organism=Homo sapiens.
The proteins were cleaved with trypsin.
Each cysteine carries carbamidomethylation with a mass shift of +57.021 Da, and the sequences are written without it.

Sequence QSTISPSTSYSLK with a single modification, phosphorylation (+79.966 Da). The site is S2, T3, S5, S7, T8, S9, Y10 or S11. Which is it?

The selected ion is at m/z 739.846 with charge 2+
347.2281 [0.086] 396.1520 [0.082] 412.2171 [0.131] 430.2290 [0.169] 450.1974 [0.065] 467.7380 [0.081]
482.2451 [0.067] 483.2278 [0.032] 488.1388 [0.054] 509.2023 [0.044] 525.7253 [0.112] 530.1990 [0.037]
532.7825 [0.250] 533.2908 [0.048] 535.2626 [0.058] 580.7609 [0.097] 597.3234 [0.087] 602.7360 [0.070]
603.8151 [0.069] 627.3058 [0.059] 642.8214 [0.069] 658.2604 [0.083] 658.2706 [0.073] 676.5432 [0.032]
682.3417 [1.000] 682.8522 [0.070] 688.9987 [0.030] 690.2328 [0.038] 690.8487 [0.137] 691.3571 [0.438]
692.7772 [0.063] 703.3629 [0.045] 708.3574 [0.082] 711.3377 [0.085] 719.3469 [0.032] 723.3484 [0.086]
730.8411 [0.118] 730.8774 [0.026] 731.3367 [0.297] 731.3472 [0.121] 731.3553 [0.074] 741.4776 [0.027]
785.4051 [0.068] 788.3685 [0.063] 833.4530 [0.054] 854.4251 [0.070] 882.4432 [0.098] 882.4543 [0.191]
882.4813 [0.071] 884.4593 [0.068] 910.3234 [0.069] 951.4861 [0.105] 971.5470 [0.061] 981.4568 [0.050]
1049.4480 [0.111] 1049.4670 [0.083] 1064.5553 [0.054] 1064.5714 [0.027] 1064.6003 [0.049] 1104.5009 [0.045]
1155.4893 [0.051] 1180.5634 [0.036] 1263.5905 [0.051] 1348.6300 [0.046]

The fragment evidence, b4 at 430.2290 and y9 at 1049.4480, agrees with S5 but not with T3. Compatible with y7 at 785.4051 and y8 at 882.4543: S5. Not compatible: S7. Ion evidence (b4 at 430.2290, y9 at 1049.4480 and y11 at 1263.5905) fits S5, not S2. S5 bears the modification, and the peptide is QSTIS(ph)PSTSYSLK.

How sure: 99%
Assignments:
- y3, 347.23
- b4-H2O, 412.22
- b4, 430.23
- y10-H3PO4 2+, 532.78
- y5, 597.32
- p-H3PO4 2+, 690.85
- p-H2O 2+, 730.84
- p-H2O 2+ M+1, 731.35
- y7, 785.41
- y8, 882.45
- y9, 1049.45
- y10-H3PO4, 1064.56
- y11, 1263.59